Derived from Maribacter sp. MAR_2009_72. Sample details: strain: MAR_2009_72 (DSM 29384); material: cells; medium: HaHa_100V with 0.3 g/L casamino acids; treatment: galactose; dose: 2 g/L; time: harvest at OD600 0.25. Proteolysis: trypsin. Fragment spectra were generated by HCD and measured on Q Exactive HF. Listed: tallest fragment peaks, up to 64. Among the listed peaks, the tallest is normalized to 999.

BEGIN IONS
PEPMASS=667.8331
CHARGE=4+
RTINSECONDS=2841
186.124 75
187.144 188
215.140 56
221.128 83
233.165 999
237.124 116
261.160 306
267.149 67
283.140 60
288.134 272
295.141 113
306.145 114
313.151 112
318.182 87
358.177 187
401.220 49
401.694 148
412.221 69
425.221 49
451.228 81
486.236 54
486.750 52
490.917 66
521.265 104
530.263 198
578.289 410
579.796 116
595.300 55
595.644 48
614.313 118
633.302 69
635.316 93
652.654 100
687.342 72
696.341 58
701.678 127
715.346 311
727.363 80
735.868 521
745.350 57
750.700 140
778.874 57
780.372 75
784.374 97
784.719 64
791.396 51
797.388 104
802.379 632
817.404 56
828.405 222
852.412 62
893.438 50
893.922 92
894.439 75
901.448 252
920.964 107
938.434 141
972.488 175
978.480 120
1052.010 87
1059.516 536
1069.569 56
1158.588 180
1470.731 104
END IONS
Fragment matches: {"y5": 521.265, "y6 +G": 578.289, "y7 +H": 715.346, "y7++": 358.177, "y8 +S": 802.379, "y8++": 401.694, "y9 +V": 901.448, "y9++": 451.228, "y10 +A": 972.488, "y10++": 486.750, "y11 +S": 1059.516, "y11++": 530.263, "y12 +V": 1158.588, "y12++": 579.796, "y14++ +SQ": 687.342, "y15 +P": 1470.731, "y15++": 735.868, "y15+++": 490.917, "y18+++ +KGQ": 595.300, "y19++ +G": 920.964, "y19+++": 614.313, "y20++ +D": 978.480, "y20+++": 652.654, "y21++ +F": 1052.010, "y21+++": 701.678, "y22+++ +F": 750.700, "y23+++ +T": 784.374, "y25+++ +FG": 852.412, "b2 +LF": 261.160, "b3 +G": 318.182, "y13-NH3++": 635.316, "b4-H2O": 401.220, "a2": 233.165, "int. GK": 186.124, "int. GQP": 283.140, "int. FGT-H2O": 288.134, "int. QPS-H2O": 295.141, "int. FGT": 306.145, "int. QPS": 313.151, "int. PSQV": 412.221}
Best hit: LFGTFFDGKGQPSQVSAVSHGSSTAR
Probability correct: 99%
Modified residues: none
Formula: C117H178N34O38
Precursor error: -0.3 ppm
Intensity explained: 79%
Bond coverage: 18 of 25
Measured neutral mass: 2667.303 Da
Order not shown by the fragments: K9-Q11, S13-Q14, S22-R26